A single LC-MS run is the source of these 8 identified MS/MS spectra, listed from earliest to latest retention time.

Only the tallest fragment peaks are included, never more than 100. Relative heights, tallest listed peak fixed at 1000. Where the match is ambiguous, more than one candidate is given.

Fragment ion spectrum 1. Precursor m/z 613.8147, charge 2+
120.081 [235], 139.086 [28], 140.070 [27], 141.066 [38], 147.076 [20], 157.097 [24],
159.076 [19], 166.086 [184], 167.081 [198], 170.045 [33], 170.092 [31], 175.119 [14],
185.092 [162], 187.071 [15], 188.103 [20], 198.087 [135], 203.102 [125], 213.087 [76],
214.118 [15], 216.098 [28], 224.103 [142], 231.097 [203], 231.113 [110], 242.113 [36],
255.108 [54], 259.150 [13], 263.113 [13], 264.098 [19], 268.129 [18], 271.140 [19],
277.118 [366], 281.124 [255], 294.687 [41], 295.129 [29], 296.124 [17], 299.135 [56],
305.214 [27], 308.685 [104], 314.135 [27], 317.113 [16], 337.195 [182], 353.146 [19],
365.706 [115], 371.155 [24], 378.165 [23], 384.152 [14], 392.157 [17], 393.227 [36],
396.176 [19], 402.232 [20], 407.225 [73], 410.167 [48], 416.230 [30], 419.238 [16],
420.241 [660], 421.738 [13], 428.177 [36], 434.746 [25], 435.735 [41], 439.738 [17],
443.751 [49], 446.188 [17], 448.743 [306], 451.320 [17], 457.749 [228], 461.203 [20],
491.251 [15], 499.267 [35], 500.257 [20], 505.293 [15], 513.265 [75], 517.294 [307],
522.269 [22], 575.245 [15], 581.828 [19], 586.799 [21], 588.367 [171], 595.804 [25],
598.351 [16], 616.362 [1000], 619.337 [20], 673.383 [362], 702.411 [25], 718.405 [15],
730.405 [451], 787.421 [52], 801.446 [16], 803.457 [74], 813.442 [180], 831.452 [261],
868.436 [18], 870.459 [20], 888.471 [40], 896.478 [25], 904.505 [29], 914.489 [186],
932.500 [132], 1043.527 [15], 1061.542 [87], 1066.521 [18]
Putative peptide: [+304.2071]-DPVGGTTEF
Certainty: 99%
Mods: a TMTpro tag on the N-terminus | Theoretical neutral mass: 1225.6151 Da | From protein: Ryanodine receptor 2 (Ryr2, E9Q401) | Position in protein: 1809-1817
Fragment ions: 616.36 b3; 420.24 b1; 730.41 b5; 277.12 y2-18; 673.38 b4; 517.29 b2; 831.45 b6; 120.08 F immonium; 231.10 int TE; 914.49 b7-18; 166.09 y1; 813.44 b6-18; 588.37 a3; 185.09 int TT-18; 198.09 int GGT-18; 932.50 b7; 203.10 int TT; 1061.54 b8; 213.09 int TE-18; 513.27 int PVGGTT; 803.46 a6; 141.07 int GT-18; 904.51 a7; 295.13 y2; 216.10 int GGT; 305.21 cleaved tag; 702.41 a5; 157.10 int VG; 378.17 y3-18; 396.18 y3; 159.08 int GT; 598.35 b3-18; 214.12 int VGG; 1043.53 b8-18

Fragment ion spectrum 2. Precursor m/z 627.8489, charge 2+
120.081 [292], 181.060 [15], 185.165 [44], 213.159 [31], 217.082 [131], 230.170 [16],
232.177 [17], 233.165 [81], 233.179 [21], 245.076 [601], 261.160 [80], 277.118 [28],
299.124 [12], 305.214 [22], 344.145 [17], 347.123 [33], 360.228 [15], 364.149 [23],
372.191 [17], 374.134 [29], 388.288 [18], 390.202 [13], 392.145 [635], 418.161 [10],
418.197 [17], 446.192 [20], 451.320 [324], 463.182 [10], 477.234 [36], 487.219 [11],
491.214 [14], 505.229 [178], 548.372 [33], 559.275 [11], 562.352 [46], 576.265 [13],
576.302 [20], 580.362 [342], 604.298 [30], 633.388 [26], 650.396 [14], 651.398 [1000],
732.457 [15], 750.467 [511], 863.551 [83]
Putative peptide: DEFLVAEK[+304.2071]
Certainty: 99%
Mods: a TMTpro tag on K8 | Theoretical neutral mass: 1253.6828 Da | From protein: Gamma-tubulin complex component 3 (Tubgcp3, P58854) | Position in protein: 50-57
Fragment ions: 651.40 y3; 392.15 b3; 245.08 b2; 750.47 y4; 580.36 y2; 451.32 y1; 120.08 F immonium; 505.23 b4; 217.08 a2; 863.55 y5; 233.17 int FL-28; 261.16 int FL; 562.35 y2-18; 185.17 int LV-28; 477.23 a4; 213.16 int LV; 604.30 b5; 374.13 b3-18; 277.12 int EF; 633.39 y3-18; 364.15 a3; 305.21 cleaved tag; 576.30 a5; 372.19 int EFL-18; 360.23 int FLV; 732.46 y4-18; 390.20 int EFL; 487.22 b4-18

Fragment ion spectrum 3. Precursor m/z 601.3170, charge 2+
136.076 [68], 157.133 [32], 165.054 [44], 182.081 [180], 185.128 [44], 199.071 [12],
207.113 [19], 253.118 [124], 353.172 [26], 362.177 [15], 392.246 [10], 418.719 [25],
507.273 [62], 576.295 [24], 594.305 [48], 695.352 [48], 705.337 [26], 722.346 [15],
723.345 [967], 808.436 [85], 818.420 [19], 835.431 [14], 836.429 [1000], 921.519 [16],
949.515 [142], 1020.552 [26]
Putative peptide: [+304.2071]-SDSEIIAY
Certainty: 99%
Mods: a TMTpro tag on the N-terminus | Theoretical neutral mass: 1200.6199 Da | From protein: General vesicular transport factor p115 (Uso1, Q9Z1Z0) | Position in protein: 74-81
Fragment ions: 836.43 b5; 723.35 b4; 182.08 y1; 949.52 b6; 253.12 y2; 808.44 a5; 136.08 Y immonium; 507.27 b2; 695.35 a4; 594.31 b3; 185.13 int IA; 157.13 int IA-28; 705.34 b4-18; 1020.55 b7; 576.30 b3-18; 818.42 b5-18; 921.52 a6; 392.25 b1

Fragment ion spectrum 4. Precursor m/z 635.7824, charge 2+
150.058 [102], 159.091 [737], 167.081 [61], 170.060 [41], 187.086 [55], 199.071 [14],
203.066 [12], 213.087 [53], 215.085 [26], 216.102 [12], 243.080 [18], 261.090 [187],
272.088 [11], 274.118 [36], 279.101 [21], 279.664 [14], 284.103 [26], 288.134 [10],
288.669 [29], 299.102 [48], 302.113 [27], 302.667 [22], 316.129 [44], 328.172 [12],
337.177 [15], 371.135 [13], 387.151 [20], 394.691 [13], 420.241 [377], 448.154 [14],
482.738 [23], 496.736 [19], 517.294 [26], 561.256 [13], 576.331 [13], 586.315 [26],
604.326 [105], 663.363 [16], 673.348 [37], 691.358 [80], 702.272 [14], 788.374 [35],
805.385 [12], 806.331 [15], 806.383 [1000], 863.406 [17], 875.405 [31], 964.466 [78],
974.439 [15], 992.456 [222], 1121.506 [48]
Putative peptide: [+304.2071]-DPSSDWEM
Certainty: 99%
Mods: a TMTpro tag on the N-terminus | Theoretical neutral mass: 1269.5508 Da | From protein: Cell division cycle protein 16 homolog (Cdc16, Q8R349) | Position in protein: 116-123
Fragment ions: 806.38 b5; 159.09 W immonium; 420.24 b1; 992.46 b6; 261.09 y2-18; 604.33 b3; 150.06 y1; 691.36 b4; 964.47 a6; 1121.51 b7; 316.13 int WE; 673.35 b4-18; 274.12 int DW-28; 788.37 b5-18; 302.11 int DW; 586.32 b3-18; 517.29 b2; 279.10 y2; 387.15 int PSSD; 663.36 a4; 702.27 int PSSDWE; 576.33 a3; 203.07 int SD; 288.13 int WE-28

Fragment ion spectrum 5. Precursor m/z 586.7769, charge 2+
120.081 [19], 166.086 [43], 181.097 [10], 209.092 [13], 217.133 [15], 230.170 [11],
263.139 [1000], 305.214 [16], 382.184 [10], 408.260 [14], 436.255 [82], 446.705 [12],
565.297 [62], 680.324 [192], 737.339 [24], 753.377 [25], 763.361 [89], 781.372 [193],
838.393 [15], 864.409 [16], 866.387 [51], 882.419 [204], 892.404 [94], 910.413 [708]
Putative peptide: [+304.2071]-MEDTEPF
Certainty: 99%
Mods: a TMTpro tag on the N-terminus | Theoretical neutral mass: 1171.5392 Da | From protein: Guanine nucleotide-binding protein G(o) subunit alpha (Gnao1, P18872) | Position in protein: 114-120
Fragment ions: 263.14 y2; 910.41 b5; 882.42 a5; 781.37 b4; 680.32 b3; 892.40 b5-18; 763.36 b4-18; 436.26 b1; 565.30 b2; 166.09 y1; 753.38 a4; 120.08 F immonium; 305.21 cleaved tag; 408.26 a1

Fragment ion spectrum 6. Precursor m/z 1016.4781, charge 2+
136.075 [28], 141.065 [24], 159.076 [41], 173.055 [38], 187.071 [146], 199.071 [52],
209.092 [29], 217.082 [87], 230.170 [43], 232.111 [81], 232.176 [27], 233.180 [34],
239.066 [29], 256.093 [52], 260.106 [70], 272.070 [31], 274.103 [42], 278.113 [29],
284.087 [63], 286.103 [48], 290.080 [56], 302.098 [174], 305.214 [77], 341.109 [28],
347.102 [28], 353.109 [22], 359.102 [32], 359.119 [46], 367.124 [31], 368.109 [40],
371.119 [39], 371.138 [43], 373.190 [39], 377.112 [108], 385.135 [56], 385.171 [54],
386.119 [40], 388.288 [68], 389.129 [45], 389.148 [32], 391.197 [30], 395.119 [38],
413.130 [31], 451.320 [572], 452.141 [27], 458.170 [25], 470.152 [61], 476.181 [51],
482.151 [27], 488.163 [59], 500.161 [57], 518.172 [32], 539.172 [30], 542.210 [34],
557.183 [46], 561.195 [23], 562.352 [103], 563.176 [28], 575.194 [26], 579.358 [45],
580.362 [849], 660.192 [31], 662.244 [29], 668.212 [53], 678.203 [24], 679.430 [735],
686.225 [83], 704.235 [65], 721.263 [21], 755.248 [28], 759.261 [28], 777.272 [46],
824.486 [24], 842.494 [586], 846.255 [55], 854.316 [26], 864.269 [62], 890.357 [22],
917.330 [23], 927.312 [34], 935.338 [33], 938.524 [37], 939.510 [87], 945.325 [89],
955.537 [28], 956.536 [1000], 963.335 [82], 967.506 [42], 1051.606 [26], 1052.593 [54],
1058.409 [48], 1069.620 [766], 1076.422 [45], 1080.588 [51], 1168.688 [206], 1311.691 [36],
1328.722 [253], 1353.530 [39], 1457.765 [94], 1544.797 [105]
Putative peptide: GEDGESEC[+57.0215]VINYVEK[+304.2071]
Certainty: 99%
Mods: carbamidomethylation on C8 and a TMTpro tag on K15 | Theoretical neutral mass: 2030.9427 Da | From protein: Cytosolic 10-formyltetrahydrofolate dehydrogenase (Aldh1l1, Q8R0Y6) | Position in protein: 397-411
Fragment ions: 956.54 y5; 580.36 y2; 1069.62 y6; 679.43 y3; 842.49 y4; 451.32 y1; 1328.72 y8; 1168.69 y7; 302.10 b3; 187.07 b2; 377.11 int SEC[+57.0215]; 1544.80 y10; 562.35 y2-18; 1457.77 y9; 945.33 b9-18; 939.51 y5-17; 217.08 int ES; 686.23 b7-18; 963.34 b9; 232.11 int C[+57.0215]V-28; 305.21 cleaved tag; 260.11 int C[+57.0215]V; 704.24 b7; 284.09 b3-18; 864.27 b8; 470.15 b5-18; 488.16 b5; 290.08 int EC[+57.0215]; 846.26 b8-18; 1052.59 y6-17; 199.07 int ES-18; 476.18 int SEC[+57.0215]V; 1058.41 b10-18; 557.18 b6-18; 359.12 b4; 1076.42 b10; 389.13 int DGES; 371.14 int EC[+57.0215]V-18; 274.10 a3; 159.08 a2; 1353.53 b12; 373.19 int C[+57.0215]VI; 173.06 int DG; 938.52 y5-18; 1311.69 y8-17; 935.34 a9; 389.15 int EC[+57.0215]V; 359.10 int SEC[+57.0215]-18; 272.07 int EC[+57.0215]-18; 391.20 int INY; 278.11 int NY; 136.08 Y immonium; 341.11 b4-18; 575.19 b6; 1051.61 y6-18; 824.49 y4-18

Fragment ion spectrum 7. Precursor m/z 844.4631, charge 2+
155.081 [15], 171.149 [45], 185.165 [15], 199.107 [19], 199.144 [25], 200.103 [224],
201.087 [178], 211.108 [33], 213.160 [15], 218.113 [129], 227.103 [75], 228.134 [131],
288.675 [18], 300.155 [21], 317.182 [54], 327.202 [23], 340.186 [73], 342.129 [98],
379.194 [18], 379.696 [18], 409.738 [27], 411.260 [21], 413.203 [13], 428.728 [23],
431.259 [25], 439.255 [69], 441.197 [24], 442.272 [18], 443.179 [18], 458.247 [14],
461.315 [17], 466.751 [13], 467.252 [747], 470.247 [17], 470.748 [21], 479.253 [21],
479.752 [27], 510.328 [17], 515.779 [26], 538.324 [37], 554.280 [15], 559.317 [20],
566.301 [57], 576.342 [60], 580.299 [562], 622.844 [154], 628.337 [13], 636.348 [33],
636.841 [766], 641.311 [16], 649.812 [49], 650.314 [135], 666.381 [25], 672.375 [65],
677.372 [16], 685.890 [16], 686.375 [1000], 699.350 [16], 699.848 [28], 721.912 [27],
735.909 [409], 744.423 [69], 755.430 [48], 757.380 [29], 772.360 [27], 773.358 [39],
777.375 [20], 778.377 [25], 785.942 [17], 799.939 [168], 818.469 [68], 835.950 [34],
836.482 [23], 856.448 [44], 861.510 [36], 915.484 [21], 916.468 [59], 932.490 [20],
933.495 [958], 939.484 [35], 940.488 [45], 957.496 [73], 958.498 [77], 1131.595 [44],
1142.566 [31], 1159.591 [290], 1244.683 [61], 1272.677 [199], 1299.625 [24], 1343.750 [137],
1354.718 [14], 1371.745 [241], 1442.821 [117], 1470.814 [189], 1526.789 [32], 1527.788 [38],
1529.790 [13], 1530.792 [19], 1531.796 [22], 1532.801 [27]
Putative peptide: [+304.2071]-RDIEDPEIVVQA
Certainty: 99%
Mods: a TMTpro tag on the N-terminus | Theoretical neutral mass: 1686.9113 Da | From protein: Pyridoxal kinase (Pdxk, Q8K183) | Position in protein: 298-309
Fragment ions: 686.38 b9^2+; 933.50 b5; 636.84 b8^2+; 580.30 b7^2+; 735.91 b10^2+; 1159.59 b7; 1371.75 b9; 200.10 y2-18; 1272.68 b8; 1470.81 b10; 201.09 y2-17; 799.94 b11^2+; 1343.75 a9; 228.13 int VQ; 218.11 y2; 1442.82 a10; 342.13 int EDP; 227.10 int PE; 340.19 int PEI; 439.26 int PEIV; 818.47 b4; 1244.68 a8; 576.34 b2; 916.47 b5-17; 317.18 y3; 755.43 y7; 171.15 int VV-28; 1131.60 a7; 538.32 int PEIVV; 835.95 precursor-17^2+; 1142.57 b7-17; 515.78 b6^2+; 666.38 int PEIVVQ; 199.14 int VV; 327.20 int VVQ; 300.16 y3-17; 915.48 b5-18; 559.32 b2-17; 199.11 int PE-28; 461.32 b1; 677.37 b9-18^2+; 213.16 int IV; 185.17 int IV-28; 1354.72 b9-17

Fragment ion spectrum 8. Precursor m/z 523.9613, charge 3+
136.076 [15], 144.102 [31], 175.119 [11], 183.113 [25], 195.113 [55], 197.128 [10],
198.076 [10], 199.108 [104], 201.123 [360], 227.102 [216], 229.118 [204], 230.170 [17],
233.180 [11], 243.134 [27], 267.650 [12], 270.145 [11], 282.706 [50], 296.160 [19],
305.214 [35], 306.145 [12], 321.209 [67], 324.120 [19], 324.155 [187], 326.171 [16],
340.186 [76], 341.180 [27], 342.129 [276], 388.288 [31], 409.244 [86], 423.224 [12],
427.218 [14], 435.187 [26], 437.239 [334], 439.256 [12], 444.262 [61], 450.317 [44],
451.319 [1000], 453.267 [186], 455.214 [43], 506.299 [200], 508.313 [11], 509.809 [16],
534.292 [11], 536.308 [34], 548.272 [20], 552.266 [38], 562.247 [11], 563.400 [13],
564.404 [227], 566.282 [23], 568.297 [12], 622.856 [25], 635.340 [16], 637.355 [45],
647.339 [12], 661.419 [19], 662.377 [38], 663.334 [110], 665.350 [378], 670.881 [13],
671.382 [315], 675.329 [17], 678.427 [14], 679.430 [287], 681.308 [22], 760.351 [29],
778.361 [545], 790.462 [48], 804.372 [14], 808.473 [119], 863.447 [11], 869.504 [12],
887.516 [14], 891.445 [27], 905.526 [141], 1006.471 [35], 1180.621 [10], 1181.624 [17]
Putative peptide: VEPPELPEDLK[+304.2071]
Certainty: 99%
Mods: a TMTpro tag on K11 | Theoretical neutral mass: 1568.8622 Da | From protein: Protein THEM6 (Them6, Q80ZW2) | Position in protein: 172-182
Fragment ions: 451.32 y1; 665.35 b6; 201.12 a2; 437.24 int PPEL; 671.38 y9^2+; 679.43 y3; 342.13 int PED; 564.40 y2; 227.10 int EP; 229.12 b2; 324.16 int EPP; 453.27 y5^2+; 905.53 y5; 808.47 y4; 663.33 int PPELPE; 199.11 int EP-28; 340.19 int PEL; 444.26 y5-18^2+; 195.11 int PP; 282.71 y2^2+; 790.46 y4-18; 637.36 a6; 455.21 int LPED; 662.38 y9-18^2+; 552.27 b5; 1006.47 b9; 305.21 cleaved tag; 243.13 int EL; 891.45 b8; 622.86 y8^2+; 566.28 int PELPE; 681.31 int PELPED; 324.12 int PED-18; 661.42 y3-18; 509.81 y6^2+; 326.17 b3; 887.52 y5-18; 423.22 b4; 647.34 b6-18; 306.15 int EPP-18; 534.29 int PPELP; 863.45 a8

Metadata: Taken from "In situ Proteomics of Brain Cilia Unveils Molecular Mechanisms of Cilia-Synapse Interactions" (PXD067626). The material is from Mus musculus. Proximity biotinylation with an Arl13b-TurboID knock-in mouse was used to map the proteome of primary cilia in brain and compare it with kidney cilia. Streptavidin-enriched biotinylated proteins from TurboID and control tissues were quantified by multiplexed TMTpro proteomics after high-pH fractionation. Sample conditions: extract: streptavidin-enriched biotinylated proteins; fraction: fraction 1. Proteins were cut into peptides with trypsin. How were the ions fragmented? By HCD.